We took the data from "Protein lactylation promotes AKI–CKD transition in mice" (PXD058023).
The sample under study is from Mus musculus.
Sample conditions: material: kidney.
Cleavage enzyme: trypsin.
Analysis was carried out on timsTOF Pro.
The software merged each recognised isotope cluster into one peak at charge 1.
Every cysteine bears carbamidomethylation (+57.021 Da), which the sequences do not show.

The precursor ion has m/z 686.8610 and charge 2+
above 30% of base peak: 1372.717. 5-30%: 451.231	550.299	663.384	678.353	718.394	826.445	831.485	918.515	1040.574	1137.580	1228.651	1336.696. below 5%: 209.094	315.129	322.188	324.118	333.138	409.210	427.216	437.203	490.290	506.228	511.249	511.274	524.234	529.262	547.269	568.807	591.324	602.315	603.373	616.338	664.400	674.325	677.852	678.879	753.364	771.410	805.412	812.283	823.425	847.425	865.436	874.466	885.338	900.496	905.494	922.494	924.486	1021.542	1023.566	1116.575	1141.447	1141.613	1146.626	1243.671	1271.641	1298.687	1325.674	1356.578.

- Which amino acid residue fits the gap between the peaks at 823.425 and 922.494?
  The distance between the peaks is 99.069, which fits the residue mass of valine (V), 99.068.

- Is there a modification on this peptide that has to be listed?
  Yes; hydroxyisobutyrylation on K5.

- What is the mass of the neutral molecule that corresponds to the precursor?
  From (m/z − 1.00728) × 2 we get 1371.707 Da.

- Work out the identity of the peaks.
  y2	322.188
y3	451.231
y4	550.299
y5	663.384
y6	826.445
y7	1040.574
y8	1141.613
y9	1228.651
b4	333.138
b5	547.269
b7	823.425
b8	922.494
y7-17	1023.566
y10-17	1298.687
b4-18	315.129
b5-18	529.262
b7-18	805.412
precursor-18^2+	677.852
precursor-17^2+	678.353
precursor	1372.717

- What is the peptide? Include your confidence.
  GSSTK(hib)YLVEFR
How sure: 0.90